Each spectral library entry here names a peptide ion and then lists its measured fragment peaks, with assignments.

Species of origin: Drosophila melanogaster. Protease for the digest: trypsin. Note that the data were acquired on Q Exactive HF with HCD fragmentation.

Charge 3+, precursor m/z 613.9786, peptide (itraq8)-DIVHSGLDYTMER
101.071	4	?
101.087	2	?
102.055	3	E immonium
104.053	2	M immonium
110.071	100	H immonium
112.086	2	R-NH3 immonium
129.102	2	?
130.069	6	?
132.075	3	?
136.075	17	Y immonium
139.086	7	?
141.055	2	?
141.092	3	?
141.102	8	?
143.100	14	?
145.099	3	?
145.109	11	?
147.108	7	?
149.116	3	?
157.097	4	?
158.080	3	?
158.092	3	y1-NH3
159.103	3	?
160.088	2	?
161.110	9	?
162.094	3	?
163.098	7	?
163.111	11	?
165.117	14	?
166.101	15	?
167.056	3	?
167.081	6	?
167.951	2	?
175.119	20	y1
187.126	2	?
201.182	24	?
203.183	4	?
205.189	3	?
219.193	14	?
221.193	4	?
223.200	3	?
224.103	2	?
225.097	3	int. HS
226.118	2	?
232.140	2	?
239.094	3	?
272.171	3	?
287.005	4	?
301.058	4	?
305.208	10	cleaved tag
357.065	9	?
359.065	7	?
374.228	2	?
376.248	3	?
385.226	3	b4 2+
392.241	2	a1
420.234	35	b1
421.232	3	?
441.528	2	?
451.315	14	?
505.320	3	a2
533.317	16	b2
548.368	3	?
632.387	14	b3
699.308	8	y5
769.500	3	?
984.443	4	y8
1071.470	9	y9
Probability correct: 0.99

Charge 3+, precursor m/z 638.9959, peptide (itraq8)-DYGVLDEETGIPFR
101.071	4	?
102.055	40	E immonium
103.039	3	?
110.071	7	?
112.087	5	R-NH3 immonium
129.103	14	int. GV-CO
130.050	4	?
133.086	14	?
136.075	54	Y immonium
139.086	5	?
141.093	6	?
141.103	4	?
143.099	20	?
143.118	5	?
145.100	5	?
145.110	16	?
147.108	15	?
156.077	3	?
157.097	4	int. GV
158.093	11	y1-NH3
161.111	5	?
163.098	6	?
163.111	4	?
165.117	4	?
166.102	5	?
167.082	3	?
175.119	66	y1
175.132	4	?
185.057	5	?
185.092	5	?
190.098	4	?
195.077	6	?
201.124	7	int. LD-CO
201.183	38	?
203.184	6	?
213.087	6	?
217.082	16	int. DE-CO
217.133	21	int. PF-CO
219.193	26	?
221.194	6	?
223.201	4	?
229.118	35	int. LD
241.082	6	int. EE-H2O
245.077	34	int. DE
245.128	21	int. PF
252.096	4	?
255.086	12	?
257.093	15	?
259.092	6	int. EE
262.156	6	?
305.161	16	y2-NH3
305.212	13	cleaved tag
332.172	4	?
359.209	6	?
374.121	6	int. DEE
384.200	4	?
401.229	5	y3-H2O
402.213	49	y3-NH3
413.204	13	?
418.296	20	?
419.239	95	y3
420.238	100	b1
451.317	17	?
487.317	5	?
505.327	6	?
532.326	7	y4
552.363	13	?
583.305	16	b2
586.383	4	?
589.343	45	y5
604.393	23	?
623.400	5	?
642.339	4	?
690.391	37	y6
711.396	33	a4
739.388	72	b4
801.425	13	y7-H2O
819.426	21	y7
852.480	14	b5
948.483	10	y8
967.510	11	b6
1063.506	20	y9
1352.944	4	?
Probability correct: 0.99

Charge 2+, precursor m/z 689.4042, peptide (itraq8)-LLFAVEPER
101.071	16	?
101.088	4	?
102.055	15	E immonium
103.039	7	?
104.053	4	?
110.071	39	?
112.087	13	R-NH3 immonium
125.060	4	?
126.055	4	?
127.075	13	?
129.102	36	?
130.086	5	?
131.070	5	?
133.085	23	?
134.993	5	?
136.076	35	?
139.086	7	?
141.054	7	?
141.092	12	?
141.102	16	?
143.070	4	?
143.100	40	?
145.100	14	?
145.109	30	?
147.043	5	?
147.076	4	?
147.110	25	?
149.116	13	?
153.004	4	?
153.018	4	?
155.070	5	?
157.097	12	?
158.081	5	?
158.092	12	y1-NH3
159.103	4	?
160.088	6	?
161.110	16	?
162.094	16	?
163.111	6	?
165.118	12	?
166.088	5	?
166.101	39	?
169.133	4	?
171.113	4	?
175.119	100	y1
183.113	5	?
183.150	5	?
184.096	7	?
197.127	6	?
199.108	14	?
199.181	4	?
201.183	58	?
203.184	22	?
205.190	14	?
211.108	8	?
211.144	6	?
219.193	32	?
221.193	12	?
223.201	5	?
226.119	5	?
227.102	7	?
229.118	16	?
244.128	6	?
259.093	4	?
262.138	4	?
287.054	4	?
287.133	4	y2-NH3
304.224	13	?
305.210	29	cleaved tag
332.196	5	int. LFA
341.182	6	?
366.176	4	?
384.187	32	y3-NH3
390.300	11	a1
401.214	67	y3
418.293	72	b1
420.237	4	?
451.313	18	?
525.294	5	?
530.375	4	?
531.305	5	?
531.376	21	b2
551.276	4	?
564.295	7	?
677.372	19	?
700.356	14	y6
704.140	4	?
778.406	6	?
790.451	6	?
847.426	29	y7
873.494	19	?
891.495	6	?
960.515	32	y8
1073.599	47	?
1159.637	5	?
1160.618	6	?
1215.691	8	?
1233.661	6	?
Probability correct: 0.98

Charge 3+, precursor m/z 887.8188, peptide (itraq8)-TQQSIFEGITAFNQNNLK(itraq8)
101.071	13	Q immonium
102.055	12	E immonium
103.054	7	?
110.071	9	?
111.044	5	?
126.055	5	?
127.086	6	?
129.102	8	?
132.076	9	?
136.076	8	?
139.086	11	?
141.054	6	?
141.093	16	?
141.102	14	?
143.100	46	?
143.117	19	?
145.098	11	?
145.109	39	?
147.108	27	?
149.116	7	?
155.070	13	?
155.081	5	?
159.104	6	?
160.088	6	?
161.110	18	?
162.095	7	?
165.117	9	?
166.101	14	?
170.099	5	?
171.112	7	?
173.092	13	?
175.119	9	?
183.149	5	?
187.071	7	?
187.126	5	?
188.110	8	?
191.117	9	?
197.129	14	?
198.087	8	?
201.183	79	?
203.183	27	?
205.190	13	?
215.120	5	?
215.139	8	?
219.112	7	?
219.193	58	?
221.194	18	?
223.200	11	?
226.082	13	?
243.108	15	?
249.123	10	?
254.149	30	int. GIT-H2O
262.118	8	?
272.160	17	int. GIT
277.118	35	?
305.210	26	cleaved tag
323.098	5	?
334.138	34	int. FEG
340.122	10	?
346.123	5	?
348.252	8	?
357.150	6	int. NQN
362.229	5	?
365.182	9	?
366.196	7	?
383.191	10	?
388.244	14	?
406.257	19	b1
418.293	6	?
422.741	6	?
450.312	5	?
451.315	100	y1
516.307	6	b2-H2O
534.317	27	b2
564.399	30	y2
634.382	6	a3
662.374	35	b3
678.442	19	y3
721.411	7	a4
731.398	27	b4-H2O
732.392	10	?
749.405	47	b4
775.463	7	y4-NH3
792.485	25	y4
834.496	12	a5
844.481	21	b5-H2O
861.477	5	?
862.490	81	b5
903.525	8	y5-NH3
920.539	6	y5
981.559	5	a6
1009.559	32	b6
1017.559	7	y6-NH3
1034.583	14	y6
1138.603	25	b7
1178.599	5	b8-NH3
1181.649	10	y7
1195.622	48	b8
1308.713	10	b9
1353.723	5	y9
Probability correct: 0.99

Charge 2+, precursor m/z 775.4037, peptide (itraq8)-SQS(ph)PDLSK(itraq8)
101.070	3	Q immonium
101.087	7	?
103.087	6	?
110.070	9	?
111.091	2	?
112.049	3	?
112.086	2	?
126.054	5	?
128.060	3	?
129.101	3	?
130.067	15	?
136.060	3	?
136.074	5	?
139.085	16	?
141.091	16	?
141.101	17	?
143.099	46	?
145.098	10	?
145.108	36	?
147.107	35	?
149.114	13	?
157.095	6	?
158.079	2	?
159.102	11	?
160.086	8	?
161.109	24	?
162.093	7	?
163.096	20	?
163.109	10	?
165.116	14	?
166.100	27	?
167.079	2	?
175.117	9	?
186.103	2	?
187.125	2	?
188.108	9	?
188.149	2	?
201.181	100	?
203.181	42	?
205.188	21	?
213.084	2	?
214.058	2	?
215.118	2	?
219.191	70	?
220.191	5	?
221.192	22	?
223.198	14	?
233.130	2	?
251.140	3	?
282.104	2	?
289.159	2	?
300.844	2	?
302.150	3	?
305.206	18	cleaved tag
320.159	2	?
322.233	3	?
348.248	14	?
362.224	2	?
374.226	22	?
376.240	2	?
388.279	2	?
392.238	30	b1
451.309	25	y1
492.303	3	a2
502.283	6	b2-H2O
520.295	14	b2
538.342	13	y2
548.361	2	?
559.304	2	?
571.307	9	?
588.313	3	?
589.315	54	b3-H3PO4
607.322	3	?
645.313	2	?
651.426	20	y3
714.345	2	?
717.404	6	?
718.395	2	?
725.905	2	?
726.407	31	precursor-H3PO4 2+
726.913	34	precursor-H3PO4 2+ isotope
735.417	7	?
735.904	8	?
783.360	2	?
801.393	16	b5-H3PO4
819.403	2	?
863.499	31	y5
914.481	5	b6-H3PO4
925.378	2	?
932.521	10	y6-H3PO4
1129.588	7	?
1147.616	25	?
1165.621	2	?
1232.622	3	?
1233.603	7	?
1234.622	2	?
1246.583	2	?
1287.664	2	?
1289.679	3	?
1307.703	3	?
Probability correct: 0.99